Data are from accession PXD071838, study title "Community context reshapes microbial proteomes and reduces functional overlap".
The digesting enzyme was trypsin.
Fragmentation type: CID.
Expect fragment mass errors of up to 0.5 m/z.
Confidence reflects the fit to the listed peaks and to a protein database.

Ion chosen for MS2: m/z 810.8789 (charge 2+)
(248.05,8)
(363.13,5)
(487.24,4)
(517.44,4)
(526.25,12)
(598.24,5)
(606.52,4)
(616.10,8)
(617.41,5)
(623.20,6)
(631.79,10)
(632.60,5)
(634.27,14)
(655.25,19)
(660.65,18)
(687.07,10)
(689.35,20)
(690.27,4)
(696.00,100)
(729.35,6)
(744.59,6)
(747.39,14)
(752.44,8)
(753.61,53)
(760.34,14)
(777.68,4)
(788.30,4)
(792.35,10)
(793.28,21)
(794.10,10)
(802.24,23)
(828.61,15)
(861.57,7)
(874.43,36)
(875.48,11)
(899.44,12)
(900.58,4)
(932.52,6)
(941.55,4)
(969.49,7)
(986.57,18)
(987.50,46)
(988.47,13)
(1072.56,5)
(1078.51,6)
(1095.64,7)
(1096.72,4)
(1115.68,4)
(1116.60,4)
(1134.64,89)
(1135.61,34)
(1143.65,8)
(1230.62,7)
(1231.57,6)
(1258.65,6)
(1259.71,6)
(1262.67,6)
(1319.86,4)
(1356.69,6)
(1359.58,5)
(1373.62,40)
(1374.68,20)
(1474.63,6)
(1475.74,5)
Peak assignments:
mz,ion
696.00,y12(2+)
1134.64,y9
753.61,y13(2+)
987.50,y8
1373.62,b12
874.43,y7
1135.61,y9 13C
689.35,y5
1374.68,b12 13C
660.65,y11(2+)
634.27,b6
760.34,y6
747.39,b7
988.47,y8 13C
526.25,y4
875.48,y7 13C
631.79,y10(2+)
248.05,y2
1230.62,a11
861.57,b8
969.49,y8-18
1095.64,b10
932.52,b9
729.35,b7-18
1258.65,b11
1356.69,b12-17
1262.67,y10
1078.51,b10-17
1474.63,b13
363.13,y3
1475.74,b13 13C
617.41,b6-17
690.27,y5 13C
1096.72,b10 13C
487.24,b5
Call: DDAGKFLNAYYDTK
P(correct): 99%
Chemical formula: C73H105N17O25 | Monoisotopic mass: 1619.7468 Da | Intensity explained: 73% | Backbone bonds with an ion: 13 of 13 | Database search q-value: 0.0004 | Measured neutral mass: 1619.743 Da | Order not fixed by the main ion series: none